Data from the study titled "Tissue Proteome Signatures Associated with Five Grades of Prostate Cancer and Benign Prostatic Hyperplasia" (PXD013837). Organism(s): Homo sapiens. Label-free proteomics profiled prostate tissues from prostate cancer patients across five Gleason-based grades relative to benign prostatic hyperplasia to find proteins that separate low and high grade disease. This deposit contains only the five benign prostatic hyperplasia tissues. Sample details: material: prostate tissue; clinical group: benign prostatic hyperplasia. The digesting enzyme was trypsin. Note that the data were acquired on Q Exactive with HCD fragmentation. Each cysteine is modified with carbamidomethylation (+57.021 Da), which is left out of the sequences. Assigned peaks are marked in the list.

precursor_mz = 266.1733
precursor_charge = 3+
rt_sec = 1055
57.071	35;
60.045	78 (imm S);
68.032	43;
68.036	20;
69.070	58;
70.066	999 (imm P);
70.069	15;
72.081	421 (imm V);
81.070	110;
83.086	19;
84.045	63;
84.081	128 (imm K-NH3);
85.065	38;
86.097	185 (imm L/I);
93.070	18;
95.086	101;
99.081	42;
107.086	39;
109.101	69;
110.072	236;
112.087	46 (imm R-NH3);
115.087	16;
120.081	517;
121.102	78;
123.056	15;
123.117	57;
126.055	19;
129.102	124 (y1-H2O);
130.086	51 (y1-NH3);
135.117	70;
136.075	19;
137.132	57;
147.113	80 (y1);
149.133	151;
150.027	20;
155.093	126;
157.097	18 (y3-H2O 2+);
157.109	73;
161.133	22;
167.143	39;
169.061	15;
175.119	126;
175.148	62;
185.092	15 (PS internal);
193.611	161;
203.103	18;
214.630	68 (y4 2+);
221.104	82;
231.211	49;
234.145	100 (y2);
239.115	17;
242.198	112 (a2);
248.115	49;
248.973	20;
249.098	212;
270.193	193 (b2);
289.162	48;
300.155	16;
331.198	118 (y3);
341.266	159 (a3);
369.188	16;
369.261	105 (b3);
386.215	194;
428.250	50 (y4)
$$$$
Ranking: {"RLVPPSK": "highly likely, 95%"}
Modifications: none
Formula: C36H65N11O9
Theoretical neutral mass: 795.4967 Da
Precursor mass error: +1.8 ppm
Intensity explained: 48%
Bond coverage: 5 of 6
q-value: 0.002
From protein: EH domain-containing protein 2 (EHD2, Q9NZN4)
Location: 529-535
Taxon: Homo sapiens